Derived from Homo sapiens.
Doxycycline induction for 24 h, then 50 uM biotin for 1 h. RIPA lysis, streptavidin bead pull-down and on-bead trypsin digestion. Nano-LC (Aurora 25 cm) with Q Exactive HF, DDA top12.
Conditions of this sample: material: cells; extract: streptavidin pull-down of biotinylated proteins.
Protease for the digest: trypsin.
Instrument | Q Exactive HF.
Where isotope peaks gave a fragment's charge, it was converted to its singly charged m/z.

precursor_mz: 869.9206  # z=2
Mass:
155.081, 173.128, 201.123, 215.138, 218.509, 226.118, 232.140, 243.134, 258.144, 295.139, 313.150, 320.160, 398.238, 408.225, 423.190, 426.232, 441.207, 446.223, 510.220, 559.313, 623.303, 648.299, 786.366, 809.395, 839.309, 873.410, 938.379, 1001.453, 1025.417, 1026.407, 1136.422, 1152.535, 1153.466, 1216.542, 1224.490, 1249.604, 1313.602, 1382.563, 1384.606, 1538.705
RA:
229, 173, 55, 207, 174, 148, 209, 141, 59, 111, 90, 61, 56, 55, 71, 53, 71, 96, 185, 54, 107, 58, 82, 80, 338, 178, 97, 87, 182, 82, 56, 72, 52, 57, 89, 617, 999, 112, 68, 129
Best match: SIGPAPSQQSYLSM[+15.9949]EK, probability 99%
Modified residues: oxidation on M14
Chemical formula: C74H119N19O27S
Calculated monoisotopic mass: 1737.8244 Da
Error: +1.3 ppm
Explained intensity: 63%
Residues whose order the peaks leave open: S1-I2, P4-A5, S7-Q8, Q9-S10, M14-K16
Ions assigned: y3+ = 423.190, y4+ = 510.220, y5+ = 623.303, y6+ = 786.366, y8+ = 1001.453, y10+ = 1216.542, y11+ = 1313.602, y14+ = 1538.705, b2+ = 201.123, b3+ = 258.144, b5+ = 426.232, y4-CH4SO+ = 446.223, y7-CH4SO+ = 809.395, y11-CH4SO+ = 1249.604, y11-H2O++ = 648.299, b5-H2O+ = 408.225, a2+ = 173.128, a5+ = 398.238, GP internal = 155.081, GPA internal = 226.118, PSQ-H2O internal = 295.139, PSQ internal = 313.150, PSQQ internal = 441.207